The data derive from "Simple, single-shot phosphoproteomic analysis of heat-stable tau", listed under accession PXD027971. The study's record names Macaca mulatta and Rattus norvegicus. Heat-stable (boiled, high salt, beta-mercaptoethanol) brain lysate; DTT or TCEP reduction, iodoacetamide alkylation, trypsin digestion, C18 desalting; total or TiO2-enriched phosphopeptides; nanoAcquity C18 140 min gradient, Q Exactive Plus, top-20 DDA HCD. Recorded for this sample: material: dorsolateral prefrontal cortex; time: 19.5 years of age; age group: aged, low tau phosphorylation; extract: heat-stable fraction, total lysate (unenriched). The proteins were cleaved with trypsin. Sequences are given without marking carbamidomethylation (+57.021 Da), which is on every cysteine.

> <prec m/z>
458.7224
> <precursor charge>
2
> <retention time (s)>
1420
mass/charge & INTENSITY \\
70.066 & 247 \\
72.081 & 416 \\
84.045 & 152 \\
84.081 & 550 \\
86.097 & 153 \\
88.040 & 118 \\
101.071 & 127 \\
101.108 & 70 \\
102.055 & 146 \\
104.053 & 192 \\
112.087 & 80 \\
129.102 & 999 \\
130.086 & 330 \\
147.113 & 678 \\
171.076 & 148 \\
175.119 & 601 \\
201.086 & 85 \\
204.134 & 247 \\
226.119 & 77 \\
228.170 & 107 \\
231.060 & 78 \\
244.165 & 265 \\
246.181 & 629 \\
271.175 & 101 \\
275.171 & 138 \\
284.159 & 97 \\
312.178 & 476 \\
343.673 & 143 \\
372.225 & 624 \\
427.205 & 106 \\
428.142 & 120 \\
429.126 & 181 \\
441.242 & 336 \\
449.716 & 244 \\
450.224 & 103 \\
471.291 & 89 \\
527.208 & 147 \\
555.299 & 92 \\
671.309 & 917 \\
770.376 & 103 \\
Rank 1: QSDDVPAGK 99%
Calculated mass: 915.4298 Da
Mass error: +0.5 ppm
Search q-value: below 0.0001
Residues the ladder does not order: Q1-D4
Matched peaks:
P immonium: 70.07
V immonium: 72.08
Q-NH3 immonium: 84.05
K-NH3 immonium: 84.08
D immonium: 88.04
a1: 101.07
K immonium: 101.11
y1-H2O: 129.10
y1-NH3: 130.09
y1: 147.11
y2: 204.13
int(PAG): 226.12
y3: 275.17
y4: 372.23
b4-H2O: 428.14
b4-NH3: 429.13
parent-H2O 2+: 449.72
y5: 471.29
b5-H2O: 527.21